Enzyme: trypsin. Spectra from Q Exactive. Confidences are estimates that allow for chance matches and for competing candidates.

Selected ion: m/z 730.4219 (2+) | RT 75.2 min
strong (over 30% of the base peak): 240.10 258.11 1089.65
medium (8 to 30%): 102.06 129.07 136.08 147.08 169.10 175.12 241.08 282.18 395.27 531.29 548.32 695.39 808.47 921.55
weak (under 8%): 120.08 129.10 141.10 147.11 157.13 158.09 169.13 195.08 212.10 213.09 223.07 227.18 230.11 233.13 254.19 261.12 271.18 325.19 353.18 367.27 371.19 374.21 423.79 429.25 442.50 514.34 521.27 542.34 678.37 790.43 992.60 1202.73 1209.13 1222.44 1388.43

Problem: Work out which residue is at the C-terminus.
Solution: R = arginine.

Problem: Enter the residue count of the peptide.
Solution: 12 residues in total.

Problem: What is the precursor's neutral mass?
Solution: The calculation (m/z − 1.00728) × 2 returns 1458.829 Da.

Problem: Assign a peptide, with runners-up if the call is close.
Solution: EQIPAILFPYLR 99%

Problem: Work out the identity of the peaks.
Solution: y1 = 175.12 | y4 = 548.32 | y5 = 695.39 | y6 = 808.47 | y7 = 921.55 | y8 = 992.60 | y9 = 1089.65 | y10 = 1202.73 | b2 = 258.11 | b3 = 371.19 | y1-NH3 = 158.09 | y2-NH3 = 271.18 | y4-NH3 = 531.29 | y5-NH3 = 678.37 | b2-H2O = 240.10 | b2-NH3 = 241.08 | b3-H2O = 353.18 | b5-H2O = 521.27 | a1 = 102.06 | a2 = 230.11 | int. PA-CO = 141.10 | int. PA = 169.10 | int. IL = 227.18 | int. PY-CO = 233.13 | int. PY = 261.12 | int. IPA = 282.18 | int. PYL = 374.21 | int. IPAI = 395.27 | int. PAILF = 542.34 | F immonium = 120.08 | Y immonium = 136.08

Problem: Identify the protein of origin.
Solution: Uncharacterized protein (FUT82_04710, A0A0B7GT66, Treponema phagedenis), residues 106 to 117.

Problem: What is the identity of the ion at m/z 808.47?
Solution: The annotation at m/z 808.47 is y6, which stands for the last 6 residues (LFPYLR), charge 1+.

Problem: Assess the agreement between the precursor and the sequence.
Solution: Calculated m/z: 730.4190; error: +3.9 ppm.

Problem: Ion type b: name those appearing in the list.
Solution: b2 and b3.